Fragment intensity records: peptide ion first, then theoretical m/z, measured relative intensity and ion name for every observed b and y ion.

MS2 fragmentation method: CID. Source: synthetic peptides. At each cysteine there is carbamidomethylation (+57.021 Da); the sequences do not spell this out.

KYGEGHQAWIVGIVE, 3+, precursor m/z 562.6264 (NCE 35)
[
175.097=1 [b(3)^2]
247.129=80 [y(2)]
268.129=3 [b(5)^2]
292.166=1 [b(2)]
349.187=1 [b(3)]
360.213=4 [y(3)]
417.234=14 [y(4)]
436.206=2 [b(8)^2]
478.230=5 [b(4)]
516.303=11 [y(5)]
529.246=9 [b(9)^2]
535.251=16 [b(5)]
576.314=2 [y(10)^2]
585.788=20 [b(10)^2]
604.825=38 [y(11)^2]
629.387=6 [y(6)]
635.322=49 [b(11)^2]
663.833=61 [b(12)^2]
669.346=5 [y(12)^2]
697.857=4 [y(13)^2]
720.375=381 [b(13)^2]
769.909=999 [b(14)^2]
779.388=18 [y(14)^2]
800.369=4 [b(7)]
815.466=1 [y(7)]
871.406=1 [b(8)]
886.503=2 [y(8)]
1014.562=1 [y(9)]
1057.485=1 [b(9)]
1170.569=1 [b(10)]
1208.642=1 [y(11)]
1326.659=1 [b(12)]
1337.685=1 [y(12)]
]

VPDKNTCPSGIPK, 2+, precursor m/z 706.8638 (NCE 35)
[
244.166=361 [y(2)]
312.155=47 [b(3)]
328.174=9 [b(6)^2]
357.250=43 [y(3)]
379.697=9 [y(7)^2]
408.189=8 [b(7)^2]
414.271=44 [y(4)]
430.221=11 [y(8)^2]
440.250=120 [b(4)]
456.716=14 [b(8)^2]
487.242=16 [y(9)^2]
500.232=17 [b(9)^2]
501.303=49 [y(5)]
528.743=36 [b(10)^2]
551.290=254 [y(10)^2]
554.293=54 [b(5)]
585.285=83 [b(11)^2]
598.356=284 [y(6)]
608.803=205 [y(11)^2]
633.811=52 [b(12)^2]
655.341=91 [b(6)]
657.330=996 [y(12)^2]
758.387=121 [y(7)]
815.372=127 [b(7)]
859.434=206 [y(8)]
912.424=17 [b(8)]
973.477=426 [y(9)]
999.456=32 [b(9)]
1056.478=47 [b(10)]
1101.572=85 [y(10)]
1169.562=999 [b(11)]
1216.599=84 [y(11)]
1266.615=41 [b(12)]
1313.652=11 [y(12)]
]

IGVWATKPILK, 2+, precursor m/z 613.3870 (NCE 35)
[
260.197=54 [y(2)]
270.181=64 [b(3)]
350.242=8 [y(6)^2]
373.281=15 [y(3)]
385.760=24 [y(7)^2]
427.250=28 [b(8)^2]
456.261=181 [b(4)]
470.334=469 [y(4)]
478.800=999 [y(8)^2]
483.792=32 [b(9)^2]
527.298=175 [b(5)]
528.334=603 [y(9)^2]
540.334=29 [b(10)^2]
556.845=544 [y(10)^2]
598.429=307 [y(5)]
628.345=49 [b(6)]
699.476=689 [y(6)]
756.440=126 [b(7)]
770.513=848 [y(7)]
853.493=26 [b(8)]
956.593=514 [y(8)]
966.577=130 [b(9)]
1055.661=35 [y(9)]
1079.661=261 [b(10)]
1112.683=22 [y(10)]
]

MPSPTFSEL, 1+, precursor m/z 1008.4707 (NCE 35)
[
316.133=8 [b(3)]
348.177=7 [y(3)]
413.185=16 [b(4)]
495.245=50 [y(4)]
514.233=84 [b(5)]
596.293=19 [y(5)]
661.301=263 [b(6)]
693.345=999 [y(6)]
748.333=129 [b(7)]
780.377=270 [y(7)]
877.376=688 [b(8)]
877.430=688 [y(8)]
]

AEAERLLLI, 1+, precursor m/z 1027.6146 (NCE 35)
[
358.270=1 [y(3)]
401.167=20 [b(4)]
471.354=2 [y(4)]
557.268=200 [b(5)]
627.455=330 [y(5)]
670.352=49 [b(6)]
756.498=26 [y(6)]
783.436=145 [b(7)]
827.535=999 [y(7)]
896.520=373 [b(8)]
956.578=15 [y(8)]
]

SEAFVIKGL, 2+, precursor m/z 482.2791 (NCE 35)
[
189.123=370 [y(2)]
217.082=599 [b(2)]
265.189=4 [y(5)^2]
288.119=433 [b(3)]
317.218=370 [y(3)]
338.723=5 [y(6)^2]
374.242=73 [y(7)^2]
388.221=28 [b(7)^2]
416.732=112 [b(8)^2]
430.302=669 [y(4)]
435.187=314 [b(4)]
438.763=18 [y(8)^2]
529.371=687 [y(5)]
534.256=315 [b(5)]
647.340=279 [b(6)]
676.439=583 [y(6)]
747.476=999 [y(7)]
775.435=220 [b(7)]
832.456=103 [b(8)]
876.519=4 [y(8)]
]

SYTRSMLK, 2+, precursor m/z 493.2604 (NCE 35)
[
147.113=77 [y(1)]
251.103=39 [b(2)]
260.197=82 [y(2)]
298.145=1 [b(5)^2]
352.150=12 [b(3)]
363.666=20 [b(6)^2]
368.213=80 [y(6)^2]
391.237=13 [y(3)]
420.208=9 [b(7)^2]
449.744=92 [y(7)^2]
478.269=73 [y(4)]
508.251=38 [b(4)]
595.283=27 [b(5)]
634.370=50 [y(5)]
726.324=335 [b(6)]
735.418=324 [y(6)]
839.408=999 [b(7)]
898.482=4 [y(7)]
]

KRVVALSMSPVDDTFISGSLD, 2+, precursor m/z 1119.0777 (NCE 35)
[
334.161=4 [y(3)]
384.272=21 [b(3)]
391.182=5 [y(4)]
478.214=102 [y(5)]
483.340=58 [b(4)]
535.313=5 [b(10)^2]
554.377=71 [b(5)]
591.298=102 [y(6)]
642.361=26 [b(12)^2]
667.461=213 [b(6)]
699.874=41 [b(13)^2]
738.367=58 [y(7)]
750.398=36 [b(14)^2]
754.493=65 [b(7)]
823.932=110 [b(15)^2]
839.415=205 [y(8)]
880.474=542 [b(16)^2]
885.534=270 [b(8)]
923.990=301 [b(17)^2]
952.501=142 [b(18)^2]
954.441=356 [y(9)]
972.566=302 [b(9)]
996.017=281 [b(19)^2]
1052.559=999 [b(20)^2]
1055.030=57 [y(20)^2]
1069.468=49 [y(10)]
1069.619=49 [b(10)]
1168.537=184 [y(11)]
1168.687=184 [b(11)]
1265.590=240 [y(12)]
1283.714=601 [b(12)]
1352.622=136 [y(13)]
1398.741=466 [b(13)]
1483.662=24 [y(14)]
1499.789=78 [b(14)]
1570.694=45 [y(15)]
1646.857=134 [b(15)]
1683.778=28 [y(16)]
1754.815=24 [y(17)]
1759.941=190 [b(16)]
1846.973=11 [b(17)]
1853.884=2 [y(18)]
1952.952=5 [y(19)]
1991.027=2 [b(19)]
]

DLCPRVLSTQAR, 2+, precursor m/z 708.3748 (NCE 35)
[
229.118=6 [b(2)]
246.156=9 [y(2)]
338.193=5 [y(6)^2]
371.189=4 [b(6)^2]
374.215=7 [y(3)]
389.149=10 [b(3)]
471.247=4 [b(8)^2]
475.262=10 [y(4)]
486.202=3 [b(4)]
514.304=70 [y(9)^2]
521.771=5 [b(9)^2]
562.294=32 [y(5)]
585.800=54 [b(10)^2]
594.319=31 [y(10)^2]
621.319=8 [b(11)^2]
642.303=47 [b(5)]
650.861=999 [y(11)^2]
675.378=74 [y(6)]
741.371=7 [b(6)]
774.447=42 [y(7)]
854.455=26 [b(7)]
930.548=2 [y(8)]
941.487=11 [b(8)]
1027.601=4 [y(9)]
1042.535=10 [b(9)]
1170.594=32 [b(10)]
1187.631=1 [y(10)]
1241.631=26 [b(11)]
1300.715=1 [y(11)]
]

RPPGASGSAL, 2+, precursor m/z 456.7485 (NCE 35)
[
132.102=46 [y(1)]
203.139=115 [y(2)]
240.140=1 [b(5)^2]
254.161=96 [b(2)]
283.656=2 [b(6)^2]
290.171=13 [y(3)]
312.167=6 [b(7)^2]
347.193=75 [y(4)]
351.214=5 [b(3)]
355.683=75 [b(8)^2]
391.201=999 [b(9)^2]
408.235=11 [b(4)]
434.225=106 [y(5)]
479.272=93 [b(5)]
505.262=6 [y(6)]
562.283=2 [y(7)]
566.305=55 [b(6)]
623.326=39 [b(7)]
659.336=88 [y(8)]
710.358=236 [b(8)]
756.389=1 [y(9)]
781.395=545 [b(9)]
]